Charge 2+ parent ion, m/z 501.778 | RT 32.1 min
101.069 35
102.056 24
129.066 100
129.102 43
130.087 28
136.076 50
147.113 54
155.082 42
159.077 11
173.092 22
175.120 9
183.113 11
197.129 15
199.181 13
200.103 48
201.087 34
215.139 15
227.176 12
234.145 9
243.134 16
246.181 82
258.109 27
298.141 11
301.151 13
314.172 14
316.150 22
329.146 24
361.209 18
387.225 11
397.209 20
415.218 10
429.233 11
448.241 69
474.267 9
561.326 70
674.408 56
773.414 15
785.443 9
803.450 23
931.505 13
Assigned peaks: y1 (147.113), y2 (246.181), y3 (361.209), y4 (448.241), y5 (561.326), y6 (674.408), y7 (803.450), y9 (931.505), b2 (129.066), b3 (200.103), b4 (329.146), y1-H2O (129.102), y1-NH3 (130.087), y7-H2O (785.443), y8-NH3²⁺ (429.233), a2 (101.069), a4 (301.151), AE-CO internal (173.092), II-CO internal (199.181), AE internal (201.087), EI-CO internal (215.139), II internal (227.176), EI internal (243.134), GAE internal (258.109), ISD-H2O internal (298.141), AEI internal (314.172), ISD internal (316.150), ISDV internal (415.218), Imm-E (102.056)
Candidate sequences: {"AGAEIISDVK": 0.99}
Mods: none; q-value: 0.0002; Protein match: proton-translocating NAD(P)(+) transhydrogenase (TPE_1738, S5ZNP3); Precursor neutral mass: 1001.541 Da; Residues whose order the peaks leave open: none

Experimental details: Conditions of this sample: organism: Treponema pedis; material: cell pellet. Digestion enzyme: trypsin. Note that the instrument was Q Exactive.